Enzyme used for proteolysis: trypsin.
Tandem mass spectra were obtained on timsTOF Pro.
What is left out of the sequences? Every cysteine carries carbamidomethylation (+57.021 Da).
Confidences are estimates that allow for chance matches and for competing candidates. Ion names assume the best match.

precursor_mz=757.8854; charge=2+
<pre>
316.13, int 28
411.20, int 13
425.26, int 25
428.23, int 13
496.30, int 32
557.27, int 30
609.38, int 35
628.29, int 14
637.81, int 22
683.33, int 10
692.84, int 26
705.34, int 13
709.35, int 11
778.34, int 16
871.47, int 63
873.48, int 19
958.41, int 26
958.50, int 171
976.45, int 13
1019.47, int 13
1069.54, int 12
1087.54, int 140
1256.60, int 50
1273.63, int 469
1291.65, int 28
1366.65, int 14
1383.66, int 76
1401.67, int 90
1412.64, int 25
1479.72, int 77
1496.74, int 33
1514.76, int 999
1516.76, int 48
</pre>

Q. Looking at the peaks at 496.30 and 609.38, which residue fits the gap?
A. It works out to 113.08, which fits leucine or isoleucine (L/I) (residue mass 113.08).

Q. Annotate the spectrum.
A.
y3 +HLR 425.26
y4 +A 496.30
y5 +L 609.38
y7 +DF 871.47
y8 +S 958.50
y9 +E 1087.54
y10 +W 1273.63
y11 +Q 1401.67
b3 +LQW 428.23
b4 +E 557.27
b8 1019.47
y9-H2O 1069.54
y10-NH3 1256.60
y11-H2O 1383.66
y11-NH3++ 692.84
b3-NH3 411.20
precursor 1514.76
int WE 316.13

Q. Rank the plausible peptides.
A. LQWESDFLAHLR [99%]

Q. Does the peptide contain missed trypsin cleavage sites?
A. No missed cleavages.

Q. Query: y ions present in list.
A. y3, y4, y5, y7, y8, y9, y10 and y11.

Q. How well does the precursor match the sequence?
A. A theoretical m/z of 757.8912 puts the error at -7.6 ppm.

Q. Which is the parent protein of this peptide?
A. ATP synthase subunit alpha (PDIGIT_LOCUS2153, A0A9W4U388), residues 506 to 517.